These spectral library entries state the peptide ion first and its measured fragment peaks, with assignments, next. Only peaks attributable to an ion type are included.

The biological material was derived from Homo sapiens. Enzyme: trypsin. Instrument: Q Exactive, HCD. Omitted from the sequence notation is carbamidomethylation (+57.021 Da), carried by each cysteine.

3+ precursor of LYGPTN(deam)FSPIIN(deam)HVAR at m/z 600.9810
(136.076,999) "imm(Y)"
(175.119,168) "y1"
(238.118,41) "GPT-18 internal"
(249.160,692) "a2"
(256.130,120) "GPT internal"
(277.155,129) "b2"
(314.136,60) "PTN(deam) internal"
(371.157,68) "GPTN(deam) internal"
(460.772,290) "y8^2"
(482.284,442) "y4"
(504.285,141) "y9^2"
(548.240,42) "PTN(deam)FS internal"
(597.313,186) "y5"
(635.335,43) "y11^2"
(685.859,58) "y12^2"
(710.395,235) "y6"
(823.477,45) "y7"
(920.530,675) "y8"
(1007.567,310) "y9"
(1154.633,77) "y10"
(1370.723,50) "y12"
Estimated probability: 99%

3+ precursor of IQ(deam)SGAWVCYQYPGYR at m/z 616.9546
(133.043,240) "imm(C(cam))"
(136.076,999) "imm(Y)"
(158.092,57) "y1-17"
(159.092,384) "imm(W)"
(175.119,301) "y1"
(215.139,164) "a2"
(216.099,65) "SGA internal"
(243.134,113) "b2"
(246.632,158) "y4^2"
(260.106,49) "VC internal"
(292.129,116) "YQ internal"
(296.108,138) "CY-28 internal"
(324.101,65) "CY internal"
(345.141,46) "Q(deam)SGA internal"
(395.204,111) "y3"
(402.178,88) "SGAW internal"
(452.159,77) "CYQ internal"
(458.228,57) "b5"
(475.231,190) "y4-17"
(492.257,827) "y4"
(638.287,58) "y5-17"
(644.301,88) "b6"
(655.320,488) "y5"
(743.380,113) "b7"
(766.355,111) "y6-17"
(783.379,317) "y6"
(946.442,362) "y7"
(1106.473,300) "y8"
(1205.539,59) "y9"
Estimated probability: 95%

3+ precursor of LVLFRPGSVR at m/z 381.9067
(157.109,29) "y1-18"
(158.093,142) "y1-17"
(169.098,17) "SV-18 internal"
(175.119,356) "y1"
(185.165,388) "a2"
(187.109,77) "SV internal"
(213.160,88) "b2"
(233.165,63) "LF-28 internal"
(258.149,36) "y5^2"
(261.161,34) "LF internal"
(401.232,44) "FRP internal"
(409.736,170) "y7^2"
(457.769,30) "y8-17^2"
(466.277,999) "y8^2"
(515.294,255) "y5"
(515.812,341) "y9^2"
(654.371,50) "y6-17"
(801.442,83) "y7-17"
Estimated probability: 99%

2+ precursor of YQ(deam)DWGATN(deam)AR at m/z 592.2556
(136.076,999) "imm(Y)"
(158.093,30) "y1-17"
(159.092,150) "imm(W)"
(175.119,166) "y1"
(229.133,22) "y2-17"
(246.156,764) "y2"
(265.118,384) "a2"
(274.119,111) "DW-28 internal"
(293.113,122) "b2"
(302.114,45) "DW internal"
(343.172,29) "y3-18"
(344.155,23) "y3-17"
(359.134,24) "DWG internal"
(361.183,82) "y3"
(408.141,50) "b3"
(445.206,20) "y4-17"
(462.230,81) "y4"
(533.269,71) "y5"
(590.291,446) "y6"
(776.370,253) "y7"
(873.385,17) "y8-18"
(874.374,28) "y8-17"
(891.397,347) "y8"
(1002.438,36) "y9-18"
(1020.439,47) "y9"
Estimated probability: 99%